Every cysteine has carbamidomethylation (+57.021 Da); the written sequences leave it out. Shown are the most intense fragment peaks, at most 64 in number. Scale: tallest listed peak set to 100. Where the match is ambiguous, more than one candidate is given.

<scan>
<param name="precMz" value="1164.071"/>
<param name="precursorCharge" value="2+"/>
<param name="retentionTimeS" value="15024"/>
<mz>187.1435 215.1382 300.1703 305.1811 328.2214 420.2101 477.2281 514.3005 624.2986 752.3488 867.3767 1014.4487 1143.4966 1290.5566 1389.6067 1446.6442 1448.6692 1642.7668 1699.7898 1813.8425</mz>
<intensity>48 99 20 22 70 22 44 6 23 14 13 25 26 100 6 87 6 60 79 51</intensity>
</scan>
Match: TILWNGPVGVFEFDQFGN(+0.98)GTK [0.98]
Mods: deamidation on N18
Molecular formula: C109H155N25O32
Calculated mass: 2326.1270 Da
Explained intensity: 99%
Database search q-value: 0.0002
Protein: Phosphoglycerate kinase (pgk, Q88D64)
Species: Pseudomonas putida
Fragment annotation:
  1290.5566 y11
  215.1382 b2
  1446.6442 y13
  1699.7898 y16
  328.2214 b3
  1642.7668 y15
  1813.8425 y17
  187.1435 a2
  477.2281 y5
  1143.4966 y10
  1014.4487 y9
  624.2986 y6
  305.1811 y3
  420.2101 y4
  300.1703 internal LW
  752.3488 y7
  867.3767 y8
  514.3005 b4

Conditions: The biological source of the sample is Pseudomonas putida KT2440. Conditions of this sample: strain: PaW85 (KT2440 isogenic); material: whole cells; genotype: rluA deletion; medium: M9 glucose + casamino acids; time: mid-log phase. Enzymatic digestion was performed using trypsin. Instrument | LTQ Orbitrap XL.